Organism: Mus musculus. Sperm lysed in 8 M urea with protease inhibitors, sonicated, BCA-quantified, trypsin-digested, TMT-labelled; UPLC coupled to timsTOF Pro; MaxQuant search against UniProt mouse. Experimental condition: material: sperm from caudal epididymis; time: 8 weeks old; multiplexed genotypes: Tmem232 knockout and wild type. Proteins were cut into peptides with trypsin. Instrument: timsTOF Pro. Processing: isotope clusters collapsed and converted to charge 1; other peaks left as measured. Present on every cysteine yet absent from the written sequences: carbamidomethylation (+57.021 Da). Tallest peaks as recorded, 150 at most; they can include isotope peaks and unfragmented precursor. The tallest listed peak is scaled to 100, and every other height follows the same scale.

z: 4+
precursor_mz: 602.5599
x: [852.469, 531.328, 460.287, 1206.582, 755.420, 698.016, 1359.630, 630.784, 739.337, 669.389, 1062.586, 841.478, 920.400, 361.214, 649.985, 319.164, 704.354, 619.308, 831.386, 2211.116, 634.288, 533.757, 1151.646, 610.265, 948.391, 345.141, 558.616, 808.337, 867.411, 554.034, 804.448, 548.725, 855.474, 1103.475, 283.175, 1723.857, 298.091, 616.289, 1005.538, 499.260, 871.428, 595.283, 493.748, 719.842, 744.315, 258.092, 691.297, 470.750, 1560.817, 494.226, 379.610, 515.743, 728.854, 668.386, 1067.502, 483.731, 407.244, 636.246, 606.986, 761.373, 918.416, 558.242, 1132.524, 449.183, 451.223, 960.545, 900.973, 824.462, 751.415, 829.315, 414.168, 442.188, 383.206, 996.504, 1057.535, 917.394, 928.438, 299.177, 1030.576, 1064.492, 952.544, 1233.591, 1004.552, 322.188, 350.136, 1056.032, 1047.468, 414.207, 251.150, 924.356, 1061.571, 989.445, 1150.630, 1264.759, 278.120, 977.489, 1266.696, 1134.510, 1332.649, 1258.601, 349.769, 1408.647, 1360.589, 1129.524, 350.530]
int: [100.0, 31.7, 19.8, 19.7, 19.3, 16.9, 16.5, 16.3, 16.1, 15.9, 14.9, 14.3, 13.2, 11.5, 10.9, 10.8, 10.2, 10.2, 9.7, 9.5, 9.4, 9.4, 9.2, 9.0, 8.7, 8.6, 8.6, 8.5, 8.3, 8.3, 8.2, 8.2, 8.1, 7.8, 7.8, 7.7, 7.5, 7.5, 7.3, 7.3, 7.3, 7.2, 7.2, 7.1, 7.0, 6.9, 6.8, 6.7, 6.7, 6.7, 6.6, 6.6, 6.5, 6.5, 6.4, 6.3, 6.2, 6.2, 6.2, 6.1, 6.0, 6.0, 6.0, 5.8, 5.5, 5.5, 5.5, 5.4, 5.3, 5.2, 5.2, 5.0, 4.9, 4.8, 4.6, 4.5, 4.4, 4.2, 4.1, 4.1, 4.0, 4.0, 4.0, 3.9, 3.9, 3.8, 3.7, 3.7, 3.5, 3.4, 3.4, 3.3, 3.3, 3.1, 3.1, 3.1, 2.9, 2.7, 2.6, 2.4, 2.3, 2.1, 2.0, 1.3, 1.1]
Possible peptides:
1. PVTEYKECHLAQVPSHAVVSR: very strong
Molecular formula: C105H167N31O32S | Theoretical neutral mass: 2406.2114 Da | Share of listed intensity explained: 31% | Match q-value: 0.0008 | Order not shown by the fragments: P1-V2, T3-E7, C8-L10, A11-Q12, V19-R21
Fragment ions: int(HLA) (322.19), y3 (361.21), int(HAVV) (407.24), y4 (460.29), y5 (531.33), b17(3+) (649.99), y6 (668.39), b12-H2O(2+) (719.84), b12(2+) (728.85), y7 (755.42), y8 (852.47), y16-NH3(2+) (900.97), b8-H2O (989.45), y10-H2O (1061.57), y10-NH3 (1062.59), y11 (1150.63), y14 (1560.82), y19 (2211.12)